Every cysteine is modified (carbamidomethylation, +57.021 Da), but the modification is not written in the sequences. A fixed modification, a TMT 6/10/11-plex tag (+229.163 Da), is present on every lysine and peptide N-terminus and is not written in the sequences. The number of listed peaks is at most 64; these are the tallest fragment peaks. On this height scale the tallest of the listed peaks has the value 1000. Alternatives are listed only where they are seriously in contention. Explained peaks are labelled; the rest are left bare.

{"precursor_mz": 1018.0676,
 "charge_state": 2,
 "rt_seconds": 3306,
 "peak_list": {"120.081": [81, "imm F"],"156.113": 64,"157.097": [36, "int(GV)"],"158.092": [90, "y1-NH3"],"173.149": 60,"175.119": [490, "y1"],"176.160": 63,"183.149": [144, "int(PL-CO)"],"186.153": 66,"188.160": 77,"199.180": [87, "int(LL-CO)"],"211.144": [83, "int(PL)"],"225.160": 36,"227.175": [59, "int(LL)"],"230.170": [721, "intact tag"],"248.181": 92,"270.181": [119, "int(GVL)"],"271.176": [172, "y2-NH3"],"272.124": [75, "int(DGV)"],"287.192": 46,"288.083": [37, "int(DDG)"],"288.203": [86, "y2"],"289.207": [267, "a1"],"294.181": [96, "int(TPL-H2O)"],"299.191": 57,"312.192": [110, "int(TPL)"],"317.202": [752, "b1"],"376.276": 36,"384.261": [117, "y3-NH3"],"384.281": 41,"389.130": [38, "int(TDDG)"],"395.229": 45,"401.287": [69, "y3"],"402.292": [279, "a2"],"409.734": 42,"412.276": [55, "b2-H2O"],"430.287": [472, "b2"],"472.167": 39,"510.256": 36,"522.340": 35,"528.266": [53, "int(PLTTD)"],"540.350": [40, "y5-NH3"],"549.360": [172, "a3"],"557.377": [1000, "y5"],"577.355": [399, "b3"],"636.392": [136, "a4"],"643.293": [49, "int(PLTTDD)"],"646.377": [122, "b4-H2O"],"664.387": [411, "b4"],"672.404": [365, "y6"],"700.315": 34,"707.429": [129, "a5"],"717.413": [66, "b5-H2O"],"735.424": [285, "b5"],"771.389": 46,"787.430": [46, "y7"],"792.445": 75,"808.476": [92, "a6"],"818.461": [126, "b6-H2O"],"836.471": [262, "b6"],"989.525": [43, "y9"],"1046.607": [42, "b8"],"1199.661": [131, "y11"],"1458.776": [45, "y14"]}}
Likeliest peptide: SLFSATPLTTDDGVLLR, probability 99%
PTMs: only the fixed ones; Molecular formula: C88[13C]4H152N21[15N]O29; Calculated monoisotopic mass: 2034.1200 Da; Error: +0.3 ppm; Share of listed intensity explained: 90%; Backbone bonds with an ion: 13 of 16; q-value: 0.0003; Protein match: Dual E2 ubiquitin-conjugating enzyme/E3 ubiquitin-protein ligase BIRC6 (Birc6, A0A0G2JZ53); Residues: 4310-4326; Taxon: Rattus norvegicus; Observed mass: 2034.121 Da; Order not fixed by the main ion series: P7-L8, G13-V14

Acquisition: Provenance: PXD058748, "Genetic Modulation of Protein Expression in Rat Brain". Taxonomy: Rattus norvegicus. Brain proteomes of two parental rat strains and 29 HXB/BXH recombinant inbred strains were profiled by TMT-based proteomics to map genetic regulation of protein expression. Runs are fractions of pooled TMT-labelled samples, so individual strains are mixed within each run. Sample conditions: material: whole brain. The peptides result from digestion with trypsin. The fragmentation method was HCD, and the measurements were made on Orbitrap Fusion.